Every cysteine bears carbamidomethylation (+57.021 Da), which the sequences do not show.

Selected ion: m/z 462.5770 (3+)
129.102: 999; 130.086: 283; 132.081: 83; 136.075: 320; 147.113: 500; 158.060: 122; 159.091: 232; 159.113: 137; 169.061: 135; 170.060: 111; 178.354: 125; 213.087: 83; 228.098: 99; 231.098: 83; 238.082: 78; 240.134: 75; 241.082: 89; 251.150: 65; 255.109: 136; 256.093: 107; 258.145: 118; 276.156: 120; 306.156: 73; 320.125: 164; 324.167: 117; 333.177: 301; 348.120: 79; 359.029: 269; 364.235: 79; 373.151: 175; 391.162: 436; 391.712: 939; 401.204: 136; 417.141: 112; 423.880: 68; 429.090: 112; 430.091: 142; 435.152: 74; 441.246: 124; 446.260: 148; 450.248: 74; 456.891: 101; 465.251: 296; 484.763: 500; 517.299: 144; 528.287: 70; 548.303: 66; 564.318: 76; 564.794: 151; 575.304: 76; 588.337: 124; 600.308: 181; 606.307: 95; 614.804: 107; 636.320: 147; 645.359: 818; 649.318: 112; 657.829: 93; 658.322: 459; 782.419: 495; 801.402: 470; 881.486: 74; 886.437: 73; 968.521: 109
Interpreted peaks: 147.113 is y1 +K, 276.156 is y2 +E, 575.304 is y5 +AEV, 801.402 is y7 +PE, 401.204 is y7^2+, 465.251 is y8^2+ +K, 564.318 is y10^2+ +VV, 129.102 is y1-H2O, 130.086 is y1-NH3, 258.145 is y2-H2O, 241.082 is b2-H2O, 333.177 is b6-NH3^2+, 231.098 is a2
Putative peptide: EEVVKPEAEVEK
Reliability: 0.98
Not ruled out: none found
Modified residues: none
Formula: C60H100N14O23
Bonds covered: 6 of 11
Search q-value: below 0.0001
Precursor neutral mass: 1384.709 Da
Residues the ladder does not order: P6-E7, A8-V10

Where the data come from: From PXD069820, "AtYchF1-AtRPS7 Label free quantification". Species of origin: Arabidopsis thaliana. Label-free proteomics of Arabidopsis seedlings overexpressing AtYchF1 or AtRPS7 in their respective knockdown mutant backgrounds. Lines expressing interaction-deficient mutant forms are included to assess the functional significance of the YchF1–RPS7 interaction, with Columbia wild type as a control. Recorded for this sample: material: whole seedlings; time: 11 days old. The peptides come from proteins digested with trypsin. The instrument was Orbitrap Fusion Lumos, and the fragmentation method was HCD.